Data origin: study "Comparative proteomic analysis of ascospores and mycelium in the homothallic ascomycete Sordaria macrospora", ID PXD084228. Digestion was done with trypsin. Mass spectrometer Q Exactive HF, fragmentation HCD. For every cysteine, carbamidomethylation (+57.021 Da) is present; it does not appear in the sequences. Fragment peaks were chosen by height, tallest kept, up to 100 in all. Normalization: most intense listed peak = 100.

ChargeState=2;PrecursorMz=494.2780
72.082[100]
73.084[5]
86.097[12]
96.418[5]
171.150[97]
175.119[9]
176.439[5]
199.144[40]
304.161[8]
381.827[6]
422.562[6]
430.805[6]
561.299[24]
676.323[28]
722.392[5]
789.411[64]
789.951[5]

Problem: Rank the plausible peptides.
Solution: VVLDEKER
Confidence: firm

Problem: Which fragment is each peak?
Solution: 72.082 -> imm(V), 73.084 -> imm(V) iso1, 86.097 -> imm(L/I), 171.150 -> a_2, 175.119 -> y_1, 199.144 -> b_2, 304.161 -> y_2, 561.299 -> y_4, 676.323 -> y_5, 789.411 -> y_6

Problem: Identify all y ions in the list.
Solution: y1, y2, y4, y5 and y6.

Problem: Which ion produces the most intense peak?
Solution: The ion imm(V) gives the peak at m/z 72.082; it corresponds to the immonium ion of valine.

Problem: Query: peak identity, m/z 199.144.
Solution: Assignment for m/z 199.144: b_2, i.e. the first 2 residues (VV), charge 1+.

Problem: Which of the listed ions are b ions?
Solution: b2.